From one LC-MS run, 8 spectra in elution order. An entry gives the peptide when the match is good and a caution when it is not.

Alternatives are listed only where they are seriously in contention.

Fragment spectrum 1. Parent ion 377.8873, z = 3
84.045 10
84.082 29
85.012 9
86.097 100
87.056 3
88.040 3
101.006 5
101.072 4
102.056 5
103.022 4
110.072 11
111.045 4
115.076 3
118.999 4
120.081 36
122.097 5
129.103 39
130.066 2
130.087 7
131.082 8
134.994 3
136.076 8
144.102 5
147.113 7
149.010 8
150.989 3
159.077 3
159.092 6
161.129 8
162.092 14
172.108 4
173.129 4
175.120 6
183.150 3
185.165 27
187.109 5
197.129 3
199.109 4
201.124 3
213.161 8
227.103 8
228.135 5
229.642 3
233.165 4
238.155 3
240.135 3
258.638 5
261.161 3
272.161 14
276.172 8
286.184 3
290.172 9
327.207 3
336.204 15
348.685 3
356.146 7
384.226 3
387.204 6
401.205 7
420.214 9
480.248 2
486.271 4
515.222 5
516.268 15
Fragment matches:
| m/z | ion |
|---|---|
| 147.113 | y1 |
| 290.172 | y2 |
| 516.268 | y4 |
| 258.638 | y4++ |
| 276.172 | b2 |
| 129.103 | y1-H2O |
| 130.087 | y1-NH3 |
| 272.161 | y2-H2O |
| 401.205 | y3-H2O |
| 486.271 | b4-NH3 |
| 84.045 | imm E-H2O |
| 84.082 | imm K-NH3 |
| 86.097 | imm L/I |
| 101.072 | imm Q |
| 102.056 | imm E |
| 120.081 | imm F |
Peptide: FKVQIPEE[+14.0157]K
Assignment confidence: 0.90

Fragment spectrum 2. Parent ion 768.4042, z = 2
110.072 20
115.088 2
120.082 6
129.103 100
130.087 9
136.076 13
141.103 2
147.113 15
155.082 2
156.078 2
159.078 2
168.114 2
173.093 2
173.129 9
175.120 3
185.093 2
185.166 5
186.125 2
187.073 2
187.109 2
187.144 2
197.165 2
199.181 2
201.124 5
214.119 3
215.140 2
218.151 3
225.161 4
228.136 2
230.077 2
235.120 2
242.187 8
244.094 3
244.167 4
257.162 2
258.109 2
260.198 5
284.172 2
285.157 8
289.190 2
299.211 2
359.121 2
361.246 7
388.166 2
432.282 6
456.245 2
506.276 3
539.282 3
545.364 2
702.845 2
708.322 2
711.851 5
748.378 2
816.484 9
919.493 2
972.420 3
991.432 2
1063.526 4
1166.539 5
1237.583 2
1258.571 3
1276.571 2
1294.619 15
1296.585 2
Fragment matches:
| m/z | ion |
|---|---|
| 147.113 | y1 |
| 260.198 | y2 |
| 361.246 | y3 |
| 432.282 | y4 |
| 545.364 | y5 |
| 816.484 | y8 |
| 919.493 | y9 |
| 1166.539 | y12 |
| 1237.583 | y13 |
| 1294.619 | y14 |
| 711.851 | y15++ |
| 242.187 | b2 |
| 299.211 | b3 |
| 991.432 | b11 |
| 129.103 | y1-H2O |
| 130.087 | y1-NH3 |
| 702.845 | y15-H2O++ |
| 225.161 | b2-NH3 |
| 1258.571 | b14-H2O |
| 257.162 | internal-KGA |
| 456.245 | internal-PSSLA |
Peptide: LKGACGSCPSSLATLK
Assignment confidence: 0.99

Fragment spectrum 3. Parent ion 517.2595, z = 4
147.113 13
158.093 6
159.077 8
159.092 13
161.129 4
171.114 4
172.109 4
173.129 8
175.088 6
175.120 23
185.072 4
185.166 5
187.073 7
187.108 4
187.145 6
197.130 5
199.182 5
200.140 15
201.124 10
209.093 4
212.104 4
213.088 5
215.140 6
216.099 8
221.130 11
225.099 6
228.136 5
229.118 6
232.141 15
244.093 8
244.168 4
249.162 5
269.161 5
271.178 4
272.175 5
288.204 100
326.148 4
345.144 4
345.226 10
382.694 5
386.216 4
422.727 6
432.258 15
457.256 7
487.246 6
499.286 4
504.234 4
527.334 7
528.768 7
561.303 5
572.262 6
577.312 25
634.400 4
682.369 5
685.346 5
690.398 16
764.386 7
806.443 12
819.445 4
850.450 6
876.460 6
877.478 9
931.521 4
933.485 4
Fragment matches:
| m/z | ion |
|---|---|
| 175.120 | y1 |
| 232.141 | y2 |
| 345.226 | y3 |
| 432.258 | y4 |
| 561.303 | y5 |
| 225.099 | b2 |
| 422.727 | b7++ |
| 487.246 | b8++ |
| 158.093 | y1-NH3 |
| 229.118 | b4-H2O++ |
| 528.768 | b9-H2O++ |
Peptide: SHIHQLQETLDSNESIGR with an M+2 precursor
Assignment confidence: 0.55
Next best: SHIHQLQETLDSN[+0.9840]ESIGR with an M+1 precursor, 0.35

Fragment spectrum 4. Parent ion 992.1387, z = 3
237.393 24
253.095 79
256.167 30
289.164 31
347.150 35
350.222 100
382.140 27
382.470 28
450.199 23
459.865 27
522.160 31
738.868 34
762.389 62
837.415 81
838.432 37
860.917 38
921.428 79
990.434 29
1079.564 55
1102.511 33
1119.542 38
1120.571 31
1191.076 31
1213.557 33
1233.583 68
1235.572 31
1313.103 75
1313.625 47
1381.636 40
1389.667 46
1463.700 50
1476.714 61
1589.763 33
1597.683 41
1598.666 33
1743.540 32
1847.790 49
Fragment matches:
| m/z | ion |
|---|---|
| 289.164 | y2 |
| 762.389 | y6 |
| 1119.542 | y9 |
| 1233.583 | y10 |
| 1389.667 | y12 |
| 1476.714 | y13 |
| 738.868 | y13++ |
| 1589.763 | y14 |
| 860.917 | y15++ |
| 350.222 | b3 |
| 1102.511 | y9-NH3 |
| 1235.572 | b11-H2O |
| 382.140 | internal-HDE |
Peptide: LVHDEENETVSMLSGVNKNDESEKNR with an M+1 precursor
Assignment confidence: 0.85

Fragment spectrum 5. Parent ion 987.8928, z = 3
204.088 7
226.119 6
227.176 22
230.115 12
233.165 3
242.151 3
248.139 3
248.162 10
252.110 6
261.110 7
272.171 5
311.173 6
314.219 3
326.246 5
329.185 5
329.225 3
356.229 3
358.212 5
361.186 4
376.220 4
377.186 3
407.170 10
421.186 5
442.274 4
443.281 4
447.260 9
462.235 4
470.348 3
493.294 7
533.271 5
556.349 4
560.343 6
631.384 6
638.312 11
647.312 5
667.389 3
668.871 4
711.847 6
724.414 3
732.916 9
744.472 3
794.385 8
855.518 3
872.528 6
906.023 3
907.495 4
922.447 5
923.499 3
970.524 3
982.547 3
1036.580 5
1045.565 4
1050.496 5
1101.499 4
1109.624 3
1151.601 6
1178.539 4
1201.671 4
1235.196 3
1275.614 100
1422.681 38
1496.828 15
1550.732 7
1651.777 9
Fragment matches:
| m/z | ion |
|---|---|
| 248.162 | y2 |
| 376.220 | y3 |
| 447.260 | y4 |
| 560.343 | y5 |
| 631.384 | y6 |
| 744.472 | y7 |
| 872.528 | y8 |
| 1496.828 | y14 |
| 356.229 | b3 |
| 493.294 | b4 |
| 923.499 | b8 |
| 1036.580 | b9 |
| 1151.601 | b10 |
| 668.871 | b12++ |
| 732.916 | b13++ |
| 358.212 | y3-H2O |
| 724.414 | b13-NH3++ |
| 314.219 | internal-KGK |
Peptide: KLNHTESLLDKGKPDEALVQLALAQTK with an M+1 precursor
Assignment confidence: 0.99

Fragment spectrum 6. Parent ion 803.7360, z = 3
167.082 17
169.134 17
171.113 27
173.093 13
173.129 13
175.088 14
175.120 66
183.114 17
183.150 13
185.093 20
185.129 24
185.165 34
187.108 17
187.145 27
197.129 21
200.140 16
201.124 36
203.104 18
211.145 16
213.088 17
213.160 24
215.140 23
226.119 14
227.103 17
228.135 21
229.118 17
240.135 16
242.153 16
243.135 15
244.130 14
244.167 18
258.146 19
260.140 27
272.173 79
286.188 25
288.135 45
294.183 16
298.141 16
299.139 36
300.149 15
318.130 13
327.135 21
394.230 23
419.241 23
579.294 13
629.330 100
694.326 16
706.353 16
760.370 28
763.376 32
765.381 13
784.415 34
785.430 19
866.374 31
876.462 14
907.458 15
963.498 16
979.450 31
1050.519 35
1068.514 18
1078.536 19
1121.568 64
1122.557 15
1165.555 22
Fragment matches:
| m/z | ion |
|---|---|
| 629.330 | y6 |
| 760.370 | y7 |
| 203.104 | b2 |
| 318.130 | b3 |
| 185.093 | b2-H2O |
Peptide: TTDVTGVVTLTGGAEM[+15.9949]VMPGDNVK with an M+1 precursor
Assignment confidence: 0.45

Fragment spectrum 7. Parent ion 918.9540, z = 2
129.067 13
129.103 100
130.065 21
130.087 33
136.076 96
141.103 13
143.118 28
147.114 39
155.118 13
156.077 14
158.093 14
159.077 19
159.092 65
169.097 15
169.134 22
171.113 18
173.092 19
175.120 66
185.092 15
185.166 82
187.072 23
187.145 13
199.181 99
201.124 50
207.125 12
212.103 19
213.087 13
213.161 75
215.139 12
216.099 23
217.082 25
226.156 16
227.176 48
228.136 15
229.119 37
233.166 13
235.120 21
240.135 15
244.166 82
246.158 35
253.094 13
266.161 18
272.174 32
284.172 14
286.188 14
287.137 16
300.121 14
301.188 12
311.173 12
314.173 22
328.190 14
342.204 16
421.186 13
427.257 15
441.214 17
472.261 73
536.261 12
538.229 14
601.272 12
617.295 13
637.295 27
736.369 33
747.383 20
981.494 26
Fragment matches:
| m/z | ion |
|---|---|
| 147.114 | y1 |
| 244.166 | y2 |
| 472.261 | y4 |
| 213.161 | b2 |
| 427.257 | b4 |
| 129.103 | y1-H2O |
| 130.087 | y1-NH3 |
| 226.156 | y2-H2O |
| 185.166 | a2 |
| 314.173 | internal-VVD |
| 328.190 | internal-VDL |
| 136.076 | imm Y |
Peptide: IVVDLYNDGM[+15.9949]LDPMPK with an M+1 precursor
Assignment confidence: 0.65

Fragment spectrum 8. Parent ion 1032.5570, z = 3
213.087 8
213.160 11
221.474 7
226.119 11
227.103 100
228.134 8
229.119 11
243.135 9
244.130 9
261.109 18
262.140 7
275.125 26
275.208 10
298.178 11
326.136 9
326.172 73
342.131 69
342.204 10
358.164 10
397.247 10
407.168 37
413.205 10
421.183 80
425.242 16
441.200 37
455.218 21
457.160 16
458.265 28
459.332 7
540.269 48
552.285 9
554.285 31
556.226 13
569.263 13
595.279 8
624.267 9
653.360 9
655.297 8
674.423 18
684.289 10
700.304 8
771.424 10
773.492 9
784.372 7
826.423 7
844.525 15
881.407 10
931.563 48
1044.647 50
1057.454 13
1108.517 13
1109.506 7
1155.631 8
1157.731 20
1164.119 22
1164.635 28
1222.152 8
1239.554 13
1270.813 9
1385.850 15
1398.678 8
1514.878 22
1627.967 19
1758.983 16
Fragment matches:
| m/z | ion |
|---|---|
| 275.208 | y2 |
| 459.332 | y4 |
| 674.423 | y6 |
| 773.492 | y7 |
| 844.525 | y8 |
| 931.563 | y9 |
| 1044.647 | y10 |
| 1157.731 | y11 |
| 1270.813 | y12 |
| 1385.850 | y13 |
| 1514.878 | y14 |
| 1627.967 | y15 |
| 229.119 | b2 |
| 326.172 | b3 |
| 455.218 | b4 |
| 554.285 | b5 |
| 653.360 | b6 |
| 1109.506 | b10 |
| 1155.631 | y21-NH3++ |
| 298.178 | a3 |
| 342.131 | internal-DPE |
| 342.204 | internal-DLI |
| 358.164 | internal-LED |
| 425.242 | internal-PEVV |
| 441.200 | internal-DPEV |
| 457.160 | internal-DPED |
| 540.269 | internal-PEVVD |
| 569.263 | internal-PEDVQ |
| 700.304 | internal-PEDVQM |
Peptide: IDPEVVDPEDVQMLEDLILSAVSQALKK with an M+1 precursor
Assignment confidence: 0.95

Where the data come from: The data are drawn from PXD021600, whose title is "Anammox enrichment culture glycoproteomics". The study covers Candidatus Kuenenia stuttgartensis and Candidatus Brocadia sapporoensis. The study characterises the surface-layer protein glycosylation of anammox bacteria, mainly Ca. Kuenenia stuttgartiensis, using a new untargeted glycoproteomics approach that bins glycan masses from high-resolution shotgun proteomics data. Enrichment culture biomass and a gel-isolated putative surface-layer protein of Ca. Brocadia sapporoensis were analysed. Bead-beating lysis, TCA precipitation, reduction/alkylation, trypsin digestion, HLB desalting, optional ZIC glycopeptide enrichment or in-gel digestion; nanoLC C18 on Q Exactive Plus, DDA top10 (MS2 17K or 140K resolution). Recorded for this sample: material: enrichment culture biomass. Enzyme: trypsin. Fragmentation was carried out by HCD.